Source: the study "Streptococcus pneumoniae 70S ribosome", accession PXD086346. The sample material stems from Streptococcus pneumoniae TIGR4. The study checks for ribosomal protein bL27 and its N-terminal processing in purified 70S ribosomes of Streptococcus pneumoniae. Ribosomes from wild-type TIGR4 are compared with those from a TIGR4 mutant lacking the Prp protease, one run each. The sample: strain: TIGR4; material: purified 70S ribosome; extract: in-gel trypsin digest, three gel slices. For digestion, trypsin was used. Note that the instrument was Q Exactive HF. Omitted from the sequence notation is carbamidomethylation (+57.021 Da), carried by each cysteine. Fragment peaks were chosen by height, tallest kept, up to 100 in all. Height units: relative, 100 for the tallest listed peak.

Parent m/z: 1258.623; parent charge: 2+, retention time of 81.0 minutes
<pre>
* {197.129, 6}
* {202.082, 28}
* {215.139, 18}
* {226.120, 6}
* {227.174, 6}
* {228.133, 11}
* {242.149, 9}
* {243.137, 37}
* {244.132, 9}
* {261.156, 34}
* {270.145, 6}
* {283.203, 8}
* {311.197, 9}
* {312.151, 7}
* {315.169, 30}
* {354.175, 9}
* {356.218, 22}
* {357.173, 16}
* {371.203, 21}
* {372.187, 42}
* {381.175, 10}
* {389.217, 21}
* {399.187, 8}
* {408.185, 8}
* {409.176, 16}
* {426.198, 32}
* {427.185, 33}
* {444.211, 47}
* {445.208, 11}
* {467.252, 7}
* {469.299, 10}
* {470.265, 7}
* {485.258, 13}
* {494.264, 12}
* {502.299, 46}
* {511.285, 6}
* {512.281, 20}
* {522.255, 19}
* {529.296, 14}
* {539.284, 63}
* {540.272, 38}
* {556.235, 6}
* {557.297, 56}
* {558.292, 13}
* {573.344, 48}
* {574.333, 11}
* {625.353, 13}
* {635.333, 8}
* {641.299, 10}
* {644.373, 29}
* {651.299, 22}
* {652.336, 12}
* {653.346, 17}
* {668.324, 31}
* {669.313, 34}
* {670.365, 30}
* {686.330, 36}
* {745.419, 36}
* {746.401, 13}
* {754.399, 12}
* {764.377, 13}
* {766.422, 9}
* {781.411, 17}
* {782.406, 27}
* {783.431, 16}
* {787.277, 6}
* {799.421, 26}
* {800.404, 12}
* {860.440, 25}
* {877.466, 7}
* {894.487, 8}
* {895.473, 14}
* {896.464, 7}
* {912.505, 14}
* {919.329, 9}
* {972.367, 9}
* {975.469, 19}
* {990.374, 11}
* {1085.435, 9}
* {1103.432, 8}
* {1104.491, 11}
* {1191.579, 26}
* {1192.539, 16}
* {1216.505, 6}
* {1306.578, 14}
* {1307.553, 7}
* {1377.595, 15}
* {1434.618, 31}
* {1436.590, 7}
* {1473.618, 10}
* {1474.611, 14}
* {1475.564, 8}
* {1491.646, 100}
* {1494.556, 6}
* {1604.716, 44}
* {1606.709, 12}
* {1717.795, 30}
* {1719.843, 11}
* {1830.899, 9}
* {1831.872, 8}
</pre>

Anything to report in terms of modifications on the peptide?
Modifications to report: none.

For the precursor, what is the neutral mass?
2515.231 Da. Working: subtract the proton mass 1.00728 from the m/z, then multiply by 2.

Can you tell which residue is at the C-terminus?
Lysine, K.

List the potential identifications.
* EISNLEILLGGADSEDDTAALQNK [0.99]

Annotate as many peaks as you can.
y2 = 261.16, y3 = 389.22, y4 = 502.30, y5 = 573.34, y6 = 644.37, y7 = 745.42, y8 = 860.44, y9 = 975.47, y12 = 1306.58, y13 = 1377.60, y14 = 1434.62, y15 = 1491.65, y16 = 1604.72, y17 = 1717.80, y18 = 1830.90, b2 = 243.14, b4 = 444.21, b5 = 557.30, b6 = 686.33, b7 = 799.42, b8 = 912.51, y2-17 = 244.13, y3-18 = 371.20, y3-17 = 372.19, y15-18 = 1473.62, y15-17 = 1474.61, b3-18 = 312.15, b4-18 = 426.20, b4-17 = 427.19, b5-18 = 539.28, b5-17 = 540.27, b6-18 = 668.32, b6-17 = 669.31, b7-18 = 781.41, b7-17 = 782.41, b8-18 = 894.49, b8-17 = 895.47, a2 = 215.14, a5 = 529.30, internal SN = 202.08, internal IL = 227.17, internal NL = 228.13, internal LQ = 242.15, internal ISN = 315.17, internal LEI = 356.22, internal LEIL = 469.30, internal NLEI = 470.27

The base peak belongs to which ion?
For m/z 1491.646, the assignment is y15: the last 15 residues (GGADSEDDTAALQNK), charge 1+.

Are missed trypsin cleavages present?
Missed cleavages: none.